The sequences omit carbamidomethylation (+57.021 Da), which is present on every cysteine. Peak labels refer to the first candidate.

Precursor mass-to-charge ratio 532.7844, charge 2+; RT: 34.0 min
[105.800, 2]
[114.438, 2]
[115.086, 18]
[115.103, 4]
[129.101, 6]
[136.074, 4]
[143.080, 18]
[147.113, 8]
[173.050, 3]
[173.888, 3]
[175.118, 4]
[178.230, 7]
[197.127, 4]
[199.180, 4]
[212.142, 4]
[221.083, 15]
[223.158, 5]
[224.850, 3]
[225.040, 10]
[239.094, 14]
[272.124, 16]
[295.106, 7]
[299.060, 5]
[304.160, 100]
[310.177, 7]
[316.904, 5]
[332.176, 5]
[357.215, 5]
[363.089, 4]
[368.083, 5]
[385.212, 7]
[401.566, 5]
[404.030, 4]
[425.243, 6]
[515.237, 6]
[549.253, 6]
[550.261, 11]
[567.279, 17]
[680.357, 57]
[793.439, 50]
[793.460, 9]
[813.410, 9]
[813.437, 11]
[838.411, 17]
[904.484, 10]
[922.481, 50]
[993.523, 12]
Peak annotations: {"y1": 147.113, "y2": 310.177, "y4": 567.279, "y5": 680.357, "y6": 793.439, "y7": 922.481, "y8": 993.523, "b2": 143.080, "b3": 272.124, "b4": 385.212, "y1-H2O": 129.101, "y4-NH3": 550.261, "y5-NH3++": 332.176, "y7-H2O": 904.484, "a2": 115.086, "a4": 357.215, "Y immonium": 136.074}
Peptide call: AAELLQEYK 99%
Modifications: none; Calculated mass: 1063.5550 Da; Error: -0.7 ppm; Bonds covered: 7 of 8; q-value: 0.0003; Protein's organism: Drosophila melanogaster; Neutral mass: 1063.554 Da

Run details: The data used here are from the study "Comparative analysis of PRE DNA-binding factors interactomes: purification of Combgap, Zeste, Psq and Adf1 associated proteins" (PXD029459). The sample was obtained from Drosophila melanogaster. Experimental condition: strain: S2 cells; material: nuclear extract; extract: immunoprecipitation eluate. The sample was digested using trypsin. Source instrument: Orbitrap Fusion Lumos.